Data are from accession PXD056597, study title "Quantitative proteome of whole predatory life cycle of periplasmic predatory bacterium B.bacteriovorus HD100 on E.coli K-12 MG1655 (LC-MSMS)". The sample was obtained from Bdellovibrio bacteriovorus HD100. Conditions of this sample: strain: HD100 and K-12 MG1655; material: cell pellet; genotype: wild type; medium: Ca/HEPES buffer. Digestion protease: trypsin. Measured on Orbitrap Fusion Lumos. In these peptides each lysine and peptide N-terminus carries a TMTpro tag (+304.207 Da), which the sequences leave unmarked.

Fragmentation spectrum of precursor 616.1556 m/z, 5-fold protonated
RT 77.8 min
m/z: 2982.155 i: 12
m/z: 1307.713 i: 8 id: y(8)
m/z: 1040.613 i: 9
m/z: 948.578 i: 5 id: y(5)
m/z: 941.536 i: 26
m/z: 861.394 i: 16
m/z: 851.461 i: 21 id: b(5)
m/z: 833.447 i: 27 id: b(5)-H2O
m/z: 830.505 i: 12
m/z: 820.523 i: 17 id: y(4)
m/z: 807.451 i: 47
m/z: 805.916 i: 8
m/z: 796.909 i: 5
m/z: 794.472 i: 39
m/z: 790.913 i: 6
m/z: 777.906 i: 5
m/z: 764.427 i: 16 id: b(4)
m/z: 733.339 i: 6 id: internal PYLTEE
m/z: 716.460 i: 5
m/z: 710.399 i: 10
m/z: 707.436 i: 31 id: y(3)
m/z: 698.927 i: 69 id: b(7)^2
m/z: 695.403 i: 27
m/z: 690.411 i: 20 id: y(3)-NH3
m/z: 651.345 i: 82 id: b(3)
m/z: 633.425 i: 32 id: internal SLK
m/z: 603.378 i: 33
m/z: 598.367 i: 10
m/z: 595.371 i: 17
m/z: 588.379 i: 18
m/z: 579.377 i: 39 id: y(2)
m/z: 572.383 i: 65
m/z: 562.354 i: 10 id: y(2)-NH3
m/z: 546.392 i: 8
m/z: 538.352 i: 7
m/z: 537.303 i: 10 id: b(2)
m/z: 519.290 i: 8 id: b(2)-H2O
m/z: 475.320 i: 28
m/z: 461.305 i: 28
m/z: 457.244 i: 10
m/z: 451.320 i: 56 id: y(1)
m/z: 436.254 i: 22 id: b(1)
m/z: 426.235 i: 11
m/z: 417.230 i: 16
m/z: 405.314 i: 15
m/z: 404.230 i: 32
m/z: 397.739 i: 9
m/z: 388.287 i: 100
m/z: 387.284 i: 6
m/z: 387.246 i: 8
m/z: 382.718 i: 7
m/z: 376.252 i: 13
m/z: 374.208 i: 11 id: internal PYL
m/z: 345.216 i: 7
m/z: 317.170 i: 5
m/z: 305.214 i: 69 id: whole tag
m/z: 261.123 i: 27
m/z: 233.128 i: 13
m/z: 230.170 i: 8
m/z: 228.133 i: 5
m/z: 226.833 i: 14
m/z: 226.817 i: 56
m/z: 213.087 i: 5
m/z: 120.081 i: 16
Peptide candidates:
#1 MTNLSLKPYLTEEQIQQK, probability 50%
#2 MTNLSLKPYITEEQIQQK, probability 50%
Mass alone cannot separate the I and L versions.